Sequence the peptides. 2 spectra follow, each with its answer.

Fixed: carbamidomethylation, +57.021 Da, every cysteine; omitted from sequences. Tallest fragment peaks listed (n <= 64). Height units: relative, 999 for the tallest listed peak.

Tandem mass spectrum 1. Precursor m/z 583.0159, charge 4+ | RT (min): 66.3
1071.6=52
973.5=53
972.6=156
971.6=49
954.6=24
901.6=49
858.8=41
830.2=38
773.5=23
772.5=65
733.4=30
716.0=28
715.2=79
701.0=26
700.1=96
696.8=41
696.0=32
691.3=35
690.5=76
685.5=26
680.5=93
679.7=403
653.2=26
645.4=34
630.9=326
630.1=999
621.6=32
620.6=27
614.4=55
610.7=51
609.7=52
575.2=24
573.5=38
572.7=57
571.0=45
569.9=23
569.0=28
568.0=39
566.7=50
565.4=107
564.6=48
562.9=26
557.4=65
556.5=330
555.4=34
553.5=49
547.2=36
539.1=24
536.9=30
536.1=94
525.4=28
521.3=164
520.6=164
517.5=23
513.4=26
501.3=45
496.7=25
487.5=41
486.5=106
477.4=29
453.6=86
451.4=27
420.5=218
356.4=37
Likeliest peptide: IEEELGDN[+0.9840]AVFAGENFHHGDK
Estimated probability: 0.95
Other candidates: n/a
PTMs: deamidation on N8; Precursor error: +2.2 ppm; Explained intensity: 49%; Cleavages seen: 7 of 20
Fragment ions: 630.1 [y11++], 679.7 [y12++], 556.5 [y10++], 420.5 [y11+++], 972.6 [b9], 536.1 [b10++], 453.6 [y12+++], 772.5 [y14++], 614.4 [b5], 973.5 [b9 13C], 1071.6 [b10], 901.6 [b8], 501.3 [b4]

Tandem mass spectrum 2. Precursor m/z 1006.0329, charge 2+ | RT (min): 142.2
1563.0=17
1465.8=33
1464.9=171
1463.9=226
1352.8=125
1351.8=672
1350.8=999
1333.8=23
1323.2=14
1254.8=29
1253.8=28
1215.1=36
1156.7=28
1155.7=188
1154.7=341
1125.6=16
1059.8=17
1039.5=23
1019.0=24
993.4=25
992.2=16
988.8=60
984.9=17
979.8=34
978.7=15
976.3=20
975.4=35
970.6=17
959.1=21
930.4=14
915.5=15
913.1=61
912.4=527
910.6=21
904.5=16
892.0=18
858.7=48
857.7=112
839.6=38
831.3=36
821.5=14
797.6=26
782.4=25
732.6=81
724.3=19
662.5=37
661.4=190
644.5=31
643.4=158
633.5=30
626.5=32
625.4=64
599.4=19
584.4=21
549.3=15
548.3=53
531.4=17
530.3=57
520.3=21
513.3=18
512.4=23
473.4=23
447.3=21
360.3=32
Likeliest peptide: TSPYVLPVPFLNVLNGGSH
Estimated probability: 0.99
Other candidates: n/a
PTMs: none; Precursor error: -3.1 ppm; Explained intensity: 80%; Cleavages seen: 8 of 18
Fragment ions: 1350.8 [y13], 1351.8 [y13 13C], 912.4 [y17++], 1154.7 [y11], 1463.9 [y14], 661.4 [b6], 1155.7 [y11 13C], 1464.9 [y14 13C], 643.4 [b6-H2O], 857.7 [b8], 732.6 [y14++], 530.3 [b5-H2O], 548.3 [b5], 858.7 [b8 13C], 839.6 [b8-H2O], 662.5 [b6 13C], 644.5 [b6-H2O 13C], 633.5 [a6], 1253.8 [y12], 797.6 [y8], 1039.5 [y10-H2O], 1333.8 [y13-NH3], 520.3 [a5], 584.4 [y6], 910.6 [y9], 531.4 [b5-H2O 13C], 549.3 [b5 13C]

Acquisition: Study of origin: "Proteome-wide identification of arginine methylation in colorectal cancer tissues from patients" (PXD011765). Organism: Homo sapiens. Pooled tumour tissue lysed in urea, reduced, alkylated, trypsin digested, C18 desalted; PTMScan MMA or ADMA motif antibody enrichment; nanoLC C18 120-min gradient, LTQ Orbitrap Velos top-20 data-dependent CID. Sample details: material: colon tumour tissue, pooled from 10 patients; clinical group: colorectal cancer stage II and III. Proteins were digested with trypsin. Acquisition details: instrument LTQ Orbitrap Velos, fragmentation CID. Fragment m/z values are accurate only to about 0.5.